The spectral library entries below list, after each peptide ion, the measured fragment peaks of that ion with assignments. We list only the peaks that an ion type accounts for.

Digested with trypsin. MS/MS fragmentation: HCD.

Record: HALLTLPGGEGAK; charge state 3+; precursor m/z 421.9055
147.113 ... 31 (y1)
181.109 ... 15 (a2)
201.123 ... 42 (y2-NH3)
209.103 ... 60 (b2)
212.103 ... 7 (PGG internal)
257.161 ... 15 (y3-H2O)
275.171 ... 20 (y3)
304.178 ... 22 (b3-H2O)
308.158 ... 95 (y7 2+)
322.187 ... 39 (b3)
341.146 ... 13 (PGGE internal)
435.273 ... 25 (b4)
461.235 ... 18 (y5)
469.206 ... 8 (PGGEGA internal)
508.323 ... 6 (a5)
518.257 ... 59 (y6)
518.312 ... 53 (b5-H2O)
536.318 ... 42 (b5)
615.303 ... 100 (y7)
Match probability: 99%

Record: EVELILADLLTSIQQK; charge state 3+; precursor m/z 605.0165
147.113 ... 3 (y1)
199.180 ... 13 (LI-CO internal)
201.123 ... 34 (a2)
211.107 ... 13 (b2-H2O)
215.139 ... 5 (LT internal)
225.123 ... 2 (EL-H2O internal)
227.175 ... 13 (LI internal)
229.118 ... 10 (b2)
242.149 ... 2 (IQ internal)
243.134 ... 13 (EL internal)
257.124 ... 4 (QQ internal)
257.161 ... 9 (y2-H2O)
258.145 ... 17 (y2-NH3)
275.171 ... 15 (y2)
300.155 ... 20 (LAD internal)
340.150 ... 26 (b3-H2O)
342.200 ... 3 (VEL internal)
356.219 ... 10 (ELI internal)
358.161 ... 20 (b3)
385.220 ... 13 (y3-H2O)
386.202 ... 21 (y3-NH3)
403.231 ... 13 (y3)
413.240 ... 12 (ILAD internal)
453.234 ... 28 (b4-H2O)
455.289 ... 4 (VELI internal)
471.243 ... 24 (b4)
516.314 ... 20 (y4)
566.318 ... 16 (b5-H2O)
584.329 ... 25 (b5)
586.321 ... 3 (y5-NH3)
603.347 ... 39 (y5)
679.407 ... 3 (b6-H2O)
687.366 ... 9 (y6-NH3)
697.414 ... 7 (b6)
704.393 ... 100 (y6)
768.457 ... 13 (b7)
799.464 ... 5 (y7-H2O)
800.457 ... 3 (y7-NH3)
817.475 ... 24 (y7)
883.477 ... 11 (b8)
996.559 ... 3 (b9)
1027.585 ... 5 (y9-H2O)
1098.614 ... 4 (y10-H2O)
1116.626 ... 4 (y10)
Match probability: 99%